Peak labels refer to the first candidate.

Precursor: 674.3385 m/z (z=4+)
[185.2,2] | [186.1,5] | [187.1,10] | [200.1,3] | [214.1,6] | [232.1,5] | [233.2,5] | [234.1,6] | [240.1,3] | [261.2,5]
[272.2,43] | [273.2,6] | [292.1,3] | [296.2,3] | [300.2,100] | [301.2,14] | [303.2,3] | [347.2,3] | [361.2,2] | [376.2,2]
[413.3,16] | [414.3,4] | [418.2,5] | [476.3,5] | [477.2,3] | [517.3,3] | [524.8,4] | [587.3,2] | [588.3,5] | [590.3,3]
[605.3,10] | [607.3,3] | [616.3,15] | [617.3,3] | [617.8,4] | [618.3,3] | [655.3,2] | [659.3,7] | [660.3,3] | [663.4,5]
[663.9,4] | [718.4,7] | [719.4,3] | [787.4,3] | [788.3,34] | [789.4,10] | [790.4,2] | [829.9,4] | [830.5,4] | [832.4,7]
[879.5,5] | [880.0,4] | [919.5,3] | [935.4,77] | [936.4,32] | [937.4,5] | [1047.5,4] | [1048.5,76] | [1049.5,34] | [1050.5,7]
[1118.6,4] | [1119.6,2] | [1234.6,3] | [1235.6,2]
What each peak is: none
Peptide: none found
Observed mass: 2693.325 Da

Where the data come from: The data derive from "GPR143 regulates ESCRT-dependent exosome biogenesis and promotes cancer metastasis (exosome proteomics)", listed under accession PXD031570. In terms of species, the sample is from Homo sapiens. Sample details: strain: MCF7; material: exosomes. The mass spectrometer used for acquisition was Q Exactive. Low-resolution MS/MS; allow 0.5 m/z on fragment masses.